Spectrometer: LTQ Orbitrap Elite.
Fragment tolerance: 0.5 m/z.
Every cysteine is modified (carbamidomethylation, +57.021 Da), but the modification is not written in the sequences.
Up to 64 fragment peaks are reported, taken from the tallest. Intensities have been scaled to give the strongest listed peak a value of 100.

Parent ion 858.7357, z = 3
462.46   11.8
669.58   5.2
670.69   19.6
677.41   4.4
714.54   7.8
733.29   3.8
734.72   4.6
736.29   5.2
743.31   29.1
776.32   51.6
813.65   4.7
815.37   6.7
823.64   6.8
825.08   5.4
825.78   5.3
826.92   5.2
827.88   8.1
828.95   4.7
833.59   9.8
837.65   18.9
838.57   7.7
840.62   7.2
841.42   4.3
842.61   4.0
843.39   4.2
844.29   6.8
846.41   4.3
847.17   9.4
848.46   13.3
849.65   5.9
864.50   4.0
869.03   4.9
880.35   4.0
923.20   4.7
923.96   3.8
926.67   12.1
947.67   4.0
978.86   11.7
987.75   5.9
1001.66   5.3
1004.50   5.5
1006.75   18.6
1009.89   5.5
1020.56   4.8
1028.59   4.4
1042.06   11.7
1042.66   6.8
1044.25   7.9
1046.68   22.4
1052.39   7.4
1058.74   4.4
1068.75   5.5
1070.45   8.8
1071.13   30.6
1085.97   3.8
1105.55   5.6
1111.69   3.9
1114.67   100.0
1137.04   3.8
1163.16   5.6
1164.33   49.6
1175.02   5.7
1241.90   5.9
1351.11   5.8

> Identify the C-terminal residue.
The residue is arginine (R).

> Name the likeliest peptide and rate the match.
TFVSGACDASIKLWDVRDSMCR
Reliability: 99%

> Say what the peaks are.
y7²⁺ (462.46) | y13²⁺ (833.59) | y14²⁺ (869.03) | y15²⁺ (926.67) | y16²⁺ (1006.75) | y17²⁺ (1042.06) | y18²⁺ (1070.45) | y19³⁺ (743.31) | y20³⁺ (776.32)